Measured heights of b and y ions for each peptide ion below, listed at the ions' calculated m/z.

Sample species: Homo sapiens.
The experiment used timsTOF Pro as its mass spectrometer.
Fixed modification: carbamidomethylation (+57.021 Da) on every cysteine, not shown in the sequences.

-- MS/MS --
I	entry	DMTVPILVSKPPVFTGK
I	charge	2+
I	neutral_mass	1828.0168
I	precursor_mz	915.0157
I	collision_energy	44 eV
          mass/charge    Relative intensity                 label
              348.122                   100                   b3+
              452.250                    23                   y4+
              648.372                    42                   y6+
              657.328                    58                   b6+
              745.424                    67                   y7+
              873.519                    44                   y8+
              960.551                    71                   y9+
             1059.620                    80                  y10+
             1382.841                    90                  y13+

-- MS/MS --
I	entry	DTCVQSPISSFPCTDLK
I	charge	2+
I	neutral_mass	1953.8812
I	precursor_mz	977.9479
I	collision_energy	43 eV
          mass/charge    Relative intensity                 label
              377.113                    94                   b3+
              476.181                   100                   b4+
              604.240                    50                   b5+
              691.272                    54                   b6+
              733.355                    58                   y6+
              880.423                    52                   y7+
              901.408                    72                   b8+
              988.440                    56                   b9+
             1054.487                    68                   y9+
             1264.624                    62                  y11+
             1351.656                    50                  y12+

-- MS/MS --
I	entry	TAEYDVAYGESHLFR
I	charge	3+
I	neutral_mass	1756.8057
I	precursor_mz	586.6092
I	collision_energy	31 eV
          mass/charge    Relative intensity                 label
              286.669                     3                  y4++
              302.135                     6                   b3+
              322.187                     9                   y2+
              330.185                    10                  y5++
              394.706                    10                  y6++
              423.217                    16                  y7++
              435.271                     8                   y3+
              465.198                     6                   b4+
              504.749                    30                  y8++
              540.267                    16                  y9++
              572.330                     8                   y4+
              580.225                    11                   b5+
              589.801                    19                 y10++
              647.315                    13                 y11++
              659.362                    27                   y5+
              662.278                     6                 b12++
              679.293                     6                   b6+
              728.846                    19                 y12++
              750.330                     4                   b7+
              788.405                    11                   y6+
              792.354                     5                 b14++
              793.368                    27                 y13++
              828.886                    11                 y14++
              845.426                   100                   y7+
             1008.490                    51                   y8+
             1079.527                    56                   y9+
             1178.595                     7                  y10+
             1293.622                     4                  y11+

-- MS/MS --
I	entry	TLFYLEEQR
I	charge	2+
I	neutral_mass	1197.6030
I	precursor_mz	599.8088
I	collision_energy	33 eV
          mass/charge    Relative intensity                 label
              362.207                    26                   b3+
              432.220                   100                   y3+
              561.263                    80                   y4+
              674.347                    77                   y5+
              837.410                   100                   y6+
              984.479                    69                   y7+
             1097.563                    81                   y8+

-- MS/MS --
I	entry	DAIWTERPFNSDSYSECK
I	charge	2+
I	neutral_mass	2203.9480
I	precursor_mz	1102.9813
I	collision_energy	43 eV
          mass/charge    Relative intensity                 label
              523.218                    68                   y4+
              773.313                   100                   y6+
              872.426                    74                   b7+
             1116.547                    59                   b9+
             1230.590                    97                  b10+

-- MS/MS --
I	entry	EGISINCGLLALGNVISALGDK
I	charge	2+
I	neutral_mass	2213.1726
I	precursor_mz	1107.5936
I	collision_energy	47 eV
          mass/charge    Relative intensity                 label
              319.161                    75                   y3+
              500.271                   100                   b5+
              503.282                    26                   y5+
              590.314                    53                   y6+
              614.314                    52                   b6+
              703.398                    13                   y7+
              774.345                    79                   b7+
              802.467                    60                   y8+
              973.531                    66                  y10+
             1057.535                    35                  b10+
             1086.615                    64                  y11+
             1157.652                    42                  y12+
             1241.656                    69                  b12+
             1270.737                    45                  y13+
             1440.842                    51                  y15+

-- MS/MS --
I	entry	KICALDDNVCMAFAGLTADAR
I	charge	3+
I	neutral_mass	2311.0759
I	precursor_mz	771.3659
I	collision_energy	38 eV
          mass/charge    Relative intensity                 label
              246.156                    10                   y2+
              351.186                    13                  b6++
              361.183                    27                   y3+
              402.217                    12                   b3+
              432.220                    26                   y4+
              461.243                    10                  y9++
              465.721                    16                  b8++
              473.254                     6                   b4+
              515.255                    10                  b9++
              533.268                    30                   y5+
              586.338                    12                   b5+
              595.271                    23                 b10++
              642.297                    13                 y12++
              646.352                     5                   y6+
              660.791                     6                 b11++
              696.309                     9                 b12++
              701.365                     9                   b6+
              703.373                   100                   y7+
              769.844                     5                 b13++
              774.410                    62                   y8+
              816.392                     9                   b7+
              921.479                    16                   y9+
              930.435                    24                   b8+
              992.516                    45                  y10+
             1029.503                    22                   b9+
             1123.556                    14                  y11+
             1189.534                    14                  b10+
             1283.587                    11                  y12+
             1320.574                    11                  b11+
             1391.612                     4                  b12+

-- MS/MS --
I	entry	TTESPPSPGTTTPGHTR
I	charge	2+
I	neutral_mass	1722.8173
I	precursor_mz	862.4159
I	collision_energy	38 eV
          mass/charge    Relative intensity                 label
              419.177                    61                   b4+
              516.230                    92                   b5+
              567.300                    77                   y5+
              613.283                    90                   b6+
              700.315                   100                   b7+
              769.395                    38                   y7+
              854.389                    25                   b9+
             1024.517                    53                  y10+
             1208.602                    21                  y12+
             1305.655                    39                  y13+